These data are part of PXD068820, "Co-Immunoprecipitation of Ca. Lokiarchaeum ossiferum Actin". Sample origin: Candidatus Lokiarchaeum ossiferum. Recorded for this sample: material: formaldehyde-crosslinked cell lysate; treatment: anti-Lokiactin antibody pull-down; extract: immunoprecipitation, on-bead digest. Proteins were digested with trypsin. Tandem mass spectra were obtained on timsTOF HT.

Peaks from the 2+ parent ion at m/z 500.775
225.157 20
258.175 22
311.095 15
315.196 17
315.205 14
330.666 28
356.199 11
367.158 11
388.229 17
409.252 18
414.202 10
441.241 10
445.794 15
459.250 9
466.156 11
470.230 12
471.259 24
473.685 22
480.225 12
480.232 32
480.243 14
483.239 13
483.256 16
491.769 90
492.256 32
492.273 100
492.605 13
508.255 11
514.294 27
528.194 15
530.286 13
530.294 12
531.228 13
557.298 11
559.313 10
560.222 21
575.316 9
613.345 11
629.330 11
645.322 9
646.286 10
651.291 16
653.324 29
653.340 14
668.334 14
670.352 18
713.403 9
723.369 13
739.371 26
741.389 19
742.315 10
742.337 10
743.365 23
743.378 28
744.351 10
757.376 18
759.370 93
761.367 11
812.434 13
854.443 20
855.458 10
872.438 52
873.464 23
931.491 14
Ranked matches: {"KLNDAQAP[+15.9949]K": 0.75, "something unlisted": 0.25}
Precursor neutral mass: 999.535 Da
Fragment annotation: 225.16 b2-NH3 | 414.20 int. LNDA | 459.25 y4 | 471.26 b4 | 491.77 precursor-H2O²⁺ | 492.26 precursor-NH3²⁺ | 492.27 precursor-H2O²⁺ isotope | 530.29 y5 | 645.32 y6 | 653.32 b6-NH3 | 670.35 b6 | 723.37 b7-H2O | 741.39 b7 | 742.34 y7-NH3 | 759.37 y7 | 854.44 b8 | 872.44 y8